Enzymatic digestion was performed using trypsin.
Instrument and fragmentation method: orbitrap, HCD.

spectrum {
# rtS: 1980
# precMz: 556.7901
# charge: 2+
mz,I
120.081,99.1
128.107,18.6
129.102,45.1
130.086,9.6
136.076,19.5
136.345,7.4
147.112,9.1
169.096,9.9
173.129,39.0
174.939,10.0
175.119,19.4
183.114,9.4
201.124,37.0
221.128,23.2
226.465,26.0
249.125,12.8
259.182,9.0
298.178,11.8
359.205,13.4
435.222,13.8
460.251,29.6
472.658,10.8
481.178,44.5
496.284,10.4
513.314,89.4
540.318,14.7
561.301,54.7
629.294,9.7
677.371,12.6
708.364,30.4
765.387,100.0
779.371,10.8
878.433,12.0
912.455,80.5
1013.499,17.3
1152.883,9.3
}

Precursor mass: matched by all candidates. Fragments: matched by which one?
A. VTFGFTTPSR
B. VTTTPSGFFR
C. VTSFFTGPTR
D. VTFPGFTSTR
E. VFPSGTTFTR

Answer: A (VTFGFTTPSR).

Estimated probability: 0.99
Peak assignments:
120.081: Imm-F
173.129: a2
175.119: y1
183.114: b2-18
201.124: b2
221.128: internal TF-28
249.125: internal TF
359.205: y3
460.251: y4
561.301: y5
708.364: y6
765.387: y7
912.455: y8
1013.499: y9